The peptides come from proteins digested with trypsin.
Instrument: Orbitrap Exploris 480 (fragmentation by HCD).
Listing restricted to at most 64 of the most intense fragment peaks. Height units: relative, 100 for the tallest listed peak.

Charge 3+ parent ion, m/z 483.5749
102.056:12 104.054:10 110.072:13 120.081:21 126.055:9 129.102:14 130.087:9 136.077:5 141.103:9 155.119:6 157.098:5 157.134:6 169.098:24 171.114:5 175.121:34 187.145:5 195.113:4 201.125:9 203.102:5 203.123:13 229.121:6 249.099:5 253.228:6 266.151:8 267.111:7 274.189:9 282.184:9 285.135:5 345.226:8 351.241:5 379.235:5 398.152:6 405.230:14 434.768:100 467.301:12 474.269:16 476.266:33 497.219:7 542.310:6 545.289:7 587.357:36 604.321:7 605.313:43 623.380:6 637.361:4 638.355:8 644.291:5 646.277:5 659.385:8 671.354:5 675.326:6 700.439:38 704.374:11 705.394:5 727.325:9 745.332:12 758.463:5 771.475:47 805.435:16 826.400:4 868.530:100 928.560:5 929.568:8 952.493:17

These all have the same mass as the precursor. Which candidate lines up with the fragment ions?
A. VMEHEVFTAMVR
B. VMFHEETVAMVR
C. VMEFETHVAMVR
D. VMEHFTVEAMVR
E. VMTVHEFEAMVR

Option: D; peptide: VMEHFTVEAMVR.

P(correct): 0.99
Annotation:
mz,ion
175.121,y(1)
274.189,y(2)
405.230,y(3)
476.266,y(4)
605.313,y(5)
704.374,y(6)
805.435,y(7)
952.493,y(8)
545.289,y(9)^2
675.326,y(11)^2
497.219,b(4)
644.291,b(5)
745.332,b(6)
727.325,b(6)-H2O
826.400,b(7)-H2O
203.123,a(2)
398.152,MEH internal
102.056,immonium E
104.054,immonium M
110.072,immonium H
120.081,immonium F